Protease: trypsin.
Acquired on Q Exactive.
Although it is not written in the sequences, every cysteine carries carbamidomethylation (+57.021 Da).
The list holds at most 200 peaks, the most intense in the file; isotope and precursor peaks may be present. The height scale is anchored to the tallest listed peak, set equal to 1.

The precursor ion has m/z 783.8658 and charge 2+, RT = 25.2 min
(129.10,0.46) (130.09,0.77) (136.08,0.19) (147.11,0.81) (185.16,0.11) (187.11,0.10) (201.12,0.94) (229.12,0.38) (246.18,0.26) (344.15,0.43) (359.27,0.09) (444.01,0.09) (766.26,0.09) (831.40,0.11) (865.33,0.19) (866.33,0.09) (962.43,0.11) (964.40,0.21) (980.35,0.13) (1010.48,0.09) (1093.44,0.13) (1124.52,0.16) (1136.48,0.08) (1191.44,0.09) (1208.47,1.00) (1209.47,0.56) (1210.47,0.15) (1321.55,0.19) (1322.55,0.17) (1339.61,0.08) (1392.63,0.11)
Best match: DLDVNGVNDEDLVK + a sodium ion in place of a proton (+21.982 Da) (site open) - 90%
Measured neutral mass: 1565.717 Da
What each peak is: y(1)-H2O (129.10) | y(1)-NH3 (130.09) | y(1) (147.11) | a(2) (201.12) | b(2) (229.12) | y(2) (246.18) | b(3) (344.15) | y(3) (359.27) | b(9) (964.40) | y(9) (1010.48) | b(10) (1093.44) | y(10) (1124.52) | b(11)-NH3 (1191.44) | b(11) (1208.47) | b(11) iso1 (1209.47) | b(11) iso2 (1210.47) | b(12) (1321.55) | b(12) iso1 (1322.55)